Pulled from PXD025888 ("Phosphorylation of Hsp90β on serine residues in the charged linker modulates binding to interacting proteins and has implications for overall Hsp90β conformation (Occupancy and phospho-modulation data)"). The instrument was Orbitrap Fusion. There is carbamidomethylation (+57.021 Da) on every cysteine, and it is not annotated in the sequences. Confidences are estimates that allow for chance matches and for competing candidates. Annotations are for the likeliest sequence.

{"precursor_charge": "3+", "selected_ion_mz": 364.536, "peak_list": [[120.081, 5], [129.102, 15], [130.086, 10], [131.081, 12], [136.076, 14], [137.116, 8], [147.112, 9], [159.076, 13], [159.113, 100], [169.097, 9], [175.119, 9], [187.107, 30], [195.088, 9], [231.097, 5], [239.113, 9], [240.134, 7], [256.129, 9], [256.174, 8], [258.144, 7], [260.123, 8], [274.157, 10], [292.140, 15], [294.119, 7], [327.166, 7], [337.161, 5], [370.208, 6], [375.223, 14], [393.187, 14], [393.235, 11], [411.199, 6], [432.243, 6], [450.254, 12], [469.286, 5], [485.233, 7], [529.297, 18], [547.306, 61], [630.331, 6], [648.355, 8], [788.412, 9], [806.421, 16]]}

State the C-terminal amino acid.
Residue: lysine (K).

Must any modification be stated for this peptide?
Affirmative: a heavy SILAC label on K11.

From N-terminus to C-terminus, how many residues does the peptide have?
Residues: 11.

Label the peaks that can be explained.
256.174 -> y2 +TK(+8), 393.235 -> y3 +H, 450.254 -> y4 +G, 547.306 -> y5 +P, 274.157 -> y5(2+), 648.355 -> y6 +T, 806.421 -> y8 +SA, 187.107 -> b2 +VS, 137.116 -> y1-H2O, 375.223 -> y3-H2O, 432.243 -> y4-H2O, 529.297 -> y5-H2O, 788.412 -> y8-H2O, 169.097 -> b2-H2O, 159.113 -> a2, 131.081 -> int SA-CO, 159.076 -> int SA, 195.088 -> int GH, 239.113 -> int HT, 240.134 -> int VSA-H2O, 256.129 -> int TPG, 258.144 -> int VSA, 260.123 -> int SAT, 292.140 -> int PGH, 327.166 -> int ATPG, 393.187 -> int TPGH

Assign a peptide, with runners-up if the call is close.
VSVSATPGHTK(+8)
Match confidence: almost certain, 99%
Next best: none close

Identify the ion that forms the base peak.
Ion a2 is the peak at m/z 159.113: the first 2 residues (VS), charge 1+, minus CO.

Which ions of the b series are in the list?
b2.

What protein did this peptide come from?
Large subunit GTPase 1 homolog (LSG1, Q9H089), residues 412 to 422.

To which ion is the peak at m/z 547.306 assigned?
At m/z 547.306 the ion is y5, which denotes the last 5 residues (PGHTK), charge 1+.